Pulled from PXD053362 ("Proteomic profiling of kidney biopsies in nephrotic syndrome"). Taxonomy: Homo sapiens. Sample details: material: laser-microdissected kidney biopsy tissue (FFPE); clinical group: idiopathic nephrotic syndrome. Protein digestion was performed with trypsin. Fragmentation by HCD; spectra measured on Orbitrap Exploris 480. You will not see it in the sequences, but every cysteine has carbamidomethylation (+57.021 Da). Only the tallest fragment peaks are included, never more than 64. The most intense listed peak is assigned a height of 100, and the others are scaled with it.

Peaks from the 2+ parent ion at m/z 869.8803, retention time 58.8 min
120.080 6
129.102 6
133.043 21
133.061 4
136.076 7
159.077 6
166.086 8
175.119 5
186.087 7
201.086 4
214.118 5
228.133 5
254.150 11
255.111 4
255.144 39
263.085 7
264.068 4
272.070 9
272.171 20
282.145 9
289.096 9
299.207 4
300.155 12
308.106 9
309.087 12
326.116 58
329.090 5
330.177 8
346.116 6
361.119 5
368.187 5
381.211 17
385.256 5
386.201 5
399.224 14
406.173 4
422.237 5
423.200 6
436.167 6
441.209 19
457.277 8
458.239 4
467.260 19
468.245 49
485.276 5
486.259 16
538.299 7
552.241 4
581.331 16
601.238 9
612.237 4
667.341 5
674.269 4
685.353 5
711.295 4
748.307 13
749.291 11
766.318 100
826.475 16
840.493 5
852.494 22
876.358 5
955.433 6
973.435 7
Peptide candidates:
#1 GTLGGVAECQPGTGQCF	very high, 99%
Theoretical neutral mass: 1737.7451 Da; Precursor mass error: +0.6 ppm; Bonds covered: 8 of 16; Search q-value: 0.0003; Protein match: Laminin subunit alpha-5 (LAMA5, O15230); Residues: 782-798; Precursor neutral mass: 1737.746 Da; Termini: one end was not made by the enzyme
Peak annotations: F immonium (120.080); C(cam) immonium (133.043); b2 (159.077); y1 (166.086); int GGV (214.118); int LGG (228.133); b3-H2O (254.150); int VAE-H2O (282.145); int VAE (300.155); y2-H2O (308.106); y2 (326.116); int GQC (346.116); b5-H2O (368.187); b5 (386.201); y3-H2O (436.167); int PGTGQ (441.209); a6 (457.277); b6-H2O (467.260); b6 (485.276); b7-H2O (538.299); int PGTGQC (601.238); y5 (612.237); b8-H2O (667.341); b8 (685.353); y7-H2O (748.307); y7-NH3 (749.291); y7 (766.318); y8-H2O (876.358); b10-H2O (955.433); b10 (973.435)